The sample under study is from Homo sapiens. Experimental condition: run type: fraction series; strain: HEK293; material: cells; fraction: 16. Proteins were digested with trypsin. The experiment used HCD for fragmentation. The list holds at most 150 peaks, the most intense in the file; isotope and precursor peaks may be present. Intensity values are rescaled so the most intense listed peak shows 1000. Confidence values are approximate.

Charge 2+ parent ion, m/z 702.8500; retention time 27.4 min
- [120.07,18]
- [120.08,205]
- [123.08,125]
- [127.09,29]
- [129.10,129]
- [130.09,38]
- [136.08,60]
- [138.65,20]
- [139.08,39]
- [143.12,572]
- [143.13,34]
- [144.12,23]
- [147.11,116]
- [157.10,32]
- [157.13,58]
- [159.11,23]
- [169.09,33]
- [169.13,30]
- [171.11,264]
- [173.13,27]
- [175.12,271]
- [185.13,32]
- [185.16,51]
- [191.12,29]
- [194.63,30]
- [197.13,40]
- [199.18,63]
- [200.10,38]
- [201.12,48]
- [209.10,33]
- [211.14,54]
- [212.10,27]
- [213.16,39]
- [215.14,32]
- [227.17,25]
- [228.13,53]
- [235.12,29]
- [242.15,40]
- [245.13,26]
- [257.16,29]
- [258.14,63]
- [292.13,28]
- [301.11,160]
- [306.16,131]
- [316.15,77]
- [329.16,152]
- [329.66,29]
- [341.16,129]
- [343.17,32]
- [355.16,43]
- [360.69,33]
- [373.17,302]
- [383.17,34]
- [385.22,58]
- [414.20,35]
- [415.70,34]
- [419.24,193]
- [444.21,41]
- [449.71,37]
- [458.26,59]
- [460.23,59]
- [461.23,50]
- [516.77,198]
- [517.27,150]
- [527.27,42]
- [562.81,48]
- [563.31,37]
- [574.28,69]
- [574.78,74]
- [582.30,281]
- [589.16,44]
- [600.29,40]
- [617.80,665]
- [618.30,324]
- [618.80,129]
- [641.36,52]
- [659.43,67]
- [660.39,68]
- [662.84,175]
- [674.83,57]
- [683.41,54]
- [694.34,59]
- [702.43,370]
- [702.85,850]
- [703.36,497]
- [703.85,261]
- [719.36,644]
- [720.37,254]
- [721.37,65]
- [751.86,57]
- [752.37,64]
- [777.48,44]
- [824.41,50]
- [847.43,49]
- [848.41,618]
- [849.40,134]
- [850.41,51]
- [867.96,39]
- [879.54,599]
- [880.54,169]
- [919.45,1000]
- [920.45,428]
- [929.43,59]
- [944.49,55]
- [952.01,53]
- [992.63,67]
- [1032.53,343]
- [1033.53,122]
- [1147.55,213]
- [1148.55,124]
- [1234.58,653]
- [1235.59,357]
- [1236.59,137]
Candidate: GISDLAQ(deam)HYLMR [high, 99%]
Molecular formula: C61H97N17O19S; Calculated monoisotopic mass: 1403.6867 Da; Explained intensity: 68%; Cleavages seen: 10 of 11; Source protein: T-complex protein 1 subunit gamma (CCT3, P49368); Protein positions: 295-306; Protein's organism: Homo sapiens; Residues whose order the peaks leave open: G1-I2
Assignments: y1 at 175.12 | y2 at 306.16 | y3 at 419.24 | y4 at 582.30 | y5 at 719.36 | y6 at 848.41 | y7 at 919.45 | y7(2+) at 460.23 | y8 at 1032.53 | y8(2+) at 516.77 | y9 at 1147.55 | y9(2+) at 574.28 | y10 at 1234.58 | y10(2+) at 617.80 | b2 at 171.11 | b3 at 258.14 | b4 at 373.17 | b4-H2O at 355.16 | a2 at 143.12 | parent-NH3(2+) at 694.34 | parent(2+) at 702.85 | int(LA-CO) at 157.13 | int(IS-CO) at 173.13 | int(LA) at 185.13 | int(IS) at 201.12 | int(ISD) at 316.15 | immonium Y at 136.08 | a2+i at 144.12 | y8(2+)+i at 517.27 | y9(2+)+i at 574.78 | y10(2+)+i at 618.30 | y10(2+)+2i at 618.80 | parent(2+)+i at 703.36 | parent(2+)+2i at 703.85 | y5+i at 720.37 | y5+2i at 721.37 | y7+i at 920.45 | y8+i at 1033.53 | y9+i at 1148.55 | y10+i at 1235.59 | y10+2i at 1236.59